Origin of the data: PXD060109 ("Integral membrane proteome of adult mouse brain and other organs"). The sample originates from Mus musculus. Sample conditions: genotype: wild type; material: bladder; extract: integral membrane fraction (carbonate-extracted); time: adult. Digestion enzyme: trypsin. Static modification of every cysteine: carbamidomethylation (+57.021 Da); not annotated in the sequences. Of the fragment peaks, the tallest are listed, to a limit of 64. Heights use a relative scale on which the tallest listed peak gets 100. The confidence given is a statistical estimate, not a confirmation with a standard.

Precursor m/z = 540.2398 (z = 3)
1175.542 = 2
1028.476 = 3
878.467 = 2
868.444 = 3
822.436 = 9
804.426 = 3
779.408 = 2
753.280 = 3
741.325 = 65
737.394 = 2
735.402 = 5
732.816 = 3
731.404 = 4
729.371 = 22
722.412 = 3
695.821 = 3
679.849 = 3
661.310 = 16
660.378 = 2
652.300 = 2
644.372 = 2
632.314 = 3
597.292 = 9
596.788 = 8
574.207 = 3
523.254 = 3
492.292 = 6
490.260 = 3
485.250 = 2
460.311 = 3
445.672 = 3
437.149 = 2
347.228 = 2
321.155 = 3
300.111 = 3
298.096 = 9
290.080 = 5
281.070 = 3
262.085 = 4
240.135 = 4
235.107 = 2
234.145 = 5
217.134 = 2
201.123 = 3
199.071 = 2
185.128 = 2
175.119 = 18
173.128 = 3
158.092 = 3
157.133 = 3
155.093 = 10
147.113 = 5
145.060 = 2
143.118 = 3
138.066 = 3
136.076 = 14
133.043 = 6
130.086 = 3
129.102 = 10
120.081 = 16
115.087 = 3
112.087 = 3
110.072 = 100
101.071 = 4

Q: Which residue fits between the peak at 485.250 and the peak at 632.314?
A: Here the gap is 147.064, a match for phenylalanine (F) with its residue mass of 147.068.

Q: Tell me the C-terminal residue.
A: Arginine (R)

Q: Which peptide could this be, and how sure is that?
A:
#1 HCEFCRPFFYR (confidence 99%)

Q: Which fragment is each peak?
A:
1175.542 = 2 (y8-17)
1028.476 = 3 (y7-17)
878.467 = 2 (?)
868.444 = 3 (y6-17)
822.436 = 9 (?)
804.426 = 3 (?)
779.408 = 2 (?)
753.280 = 3 (?)
741.325 = 65 (y10^2+)
737.394 = 2 (?)
735.402 = 5 (?)
732.816 = 3 (y10-17^2+)
731.404 = 4 (?)
729.371 = 22 (y5)
722.412 = 3 (?)
695.821 = 3 (?)
679.849 = 3 (?)
661.310 = 16 (y9^2+)
660.378 = 2 (?)
652.300 = 2 (y9-18^2+)
644.372 = 2 (?)
632.314 = 3 (y4)
597.292 = 9 (y8^2+ isotope)
596.788 = 8 (y8^2+)
574.207 = 3 (b4)
523.254 = 3 (y7^2+)
492.292 = 6 (?)
490.260 = 3 (?)
485.250 = 2 (y3)
460.311 = 3 (?)
445.672 = 3 (b6^2+)
437.149 = 2 (internal CEF)
347.228 = 2 (?)
321.155 = 3 (y2-17)
300.111 = 3 (?)
298.096 = 9 (b2)
290.080 = 5 (internal CE)
281.070 = 3 (?)
262.085 = 4 (internal CE-28)
240.135 = 4 (?)
235.107 = 2 (?)
234.145 = 5 (?)
217.134 = 2 (?)
201.123 = 3 (?)
199.071 = 2 (?)
185.128 = 2 (?)
175.119 = 18 (y1)
173.128 = 3 (?)
158.092 = 3 (y1-17)
157.133 = 3 (?)
155.093 = 10 (?)
147.113 = 5 (?)
145.060 = 2 (?)
143.118 = 3 (?)
138.066 = 3 (?)
136.076 = 14 (immonium Y)
133.043 = 6 (immonium C(cam))
130.086 = 3 (?)
129.102 = 10 (?)
120.081 = 16 (immonium F)
115.087 = 3 (?)
112.087 = 3 (immonium R-17)
110.072 = 100 (immonium H)
101.071 = 4 (?)

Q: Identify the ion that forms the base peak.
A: The peak at m/z 110.072 is the ion immonium H, which here means the immonium ion of histidine.

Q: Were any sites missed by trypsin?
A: No missed sites.

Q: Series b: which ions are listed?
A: b2, b4 and b6.